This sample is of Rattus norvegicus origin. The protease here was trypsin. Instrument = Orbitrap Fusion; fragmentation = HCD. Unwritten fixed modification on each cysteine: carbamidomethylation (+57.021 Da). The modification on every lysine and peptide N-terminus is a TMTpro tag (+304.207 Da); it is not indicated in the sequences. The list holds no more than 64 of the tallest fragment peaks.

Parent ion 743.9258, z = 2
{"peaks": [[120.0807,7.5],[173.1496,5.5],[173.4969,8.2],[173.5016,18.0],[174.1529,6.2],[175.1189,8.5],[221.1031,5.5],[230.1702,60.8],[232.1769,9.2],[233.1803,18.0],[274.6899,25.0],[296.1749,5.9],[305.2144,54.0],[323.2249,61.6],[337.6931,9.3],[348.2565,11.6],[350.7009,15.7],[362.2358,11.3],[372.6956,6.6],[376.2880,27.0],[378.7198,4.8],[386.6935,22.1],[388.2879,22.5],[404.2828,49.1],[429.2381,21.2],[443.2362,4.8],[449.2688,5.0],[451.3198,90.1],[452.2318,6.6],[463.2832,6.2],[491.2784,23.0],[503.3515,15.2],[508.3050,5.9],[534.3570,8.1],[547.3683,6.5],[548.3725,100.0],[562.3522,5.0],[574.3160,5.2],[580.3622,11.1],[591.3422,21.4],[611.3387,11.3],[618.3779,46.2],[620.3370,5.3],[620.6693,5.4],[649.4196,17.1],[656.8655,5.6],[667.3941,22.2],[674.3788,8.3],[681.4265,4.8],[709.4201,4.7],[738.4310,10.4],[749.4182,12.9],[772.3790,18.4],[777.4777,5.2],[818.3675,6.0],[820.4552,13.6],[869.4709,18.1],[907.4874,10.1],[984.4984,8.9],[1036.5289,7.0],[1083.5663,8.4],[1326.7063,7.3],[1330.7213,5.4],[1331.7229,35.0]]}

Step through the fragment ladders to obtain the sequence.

At charge 2+, a precursor m/z of 743.9258 gives a neutral mass of 1485.837 Da.

The y series goes from the C-terminus, and its starting value is water plus a proton (19.018):
y1 451.3198: +432.3020 = K(+304.21)
y2 580.3622: +129.0424 = E
y3 667.3941: +87.0319 = S
y4 738.4310: +71.0369 = A
y5 869.4709: +131.0399 = M
y6 984.4984: +115.0275 = D
y7 1083.5663: +99.0679 = V
MH+ minus the last y ion: 403.28 = V with the terminal +304.21

For the b series, read from the N-terminus and start from a proton (1.007):
b1 404.2828: +403.2755 = V with the terminal +304.21
b2 503.3515: +99.0687 = V
b3 618.3779: +115.0264 = D
b4 749.4182: +131.0403 = M
b5 820.4552: +71.0370 = A
b6 907.4874: +87.0322 = S
b7 1036.5289: +129.0415 = E
(MH+ - H2O) less the final b ion: 432.30 = K(+304.21)

The sequence assigned to this spectrum is VVDMASEK, and its computed mass is 1485.836 Da.

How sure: 0.99
Fragment annotation: 451.32 is y1; 305.21 is whole tag; 404.28 is b1; 618.38 is b3; 376.29 is a1; 667.39 is y3; 869.47 is y5; 503.35 is b2; 820.46 is b5; 749.42 is b4; 580.36 is y2; 738.43 is y4; 907.49 is b6; 984.50 is y6; 1083.57 is y7; 1036.53 is b7; 562.35 is y2-H2O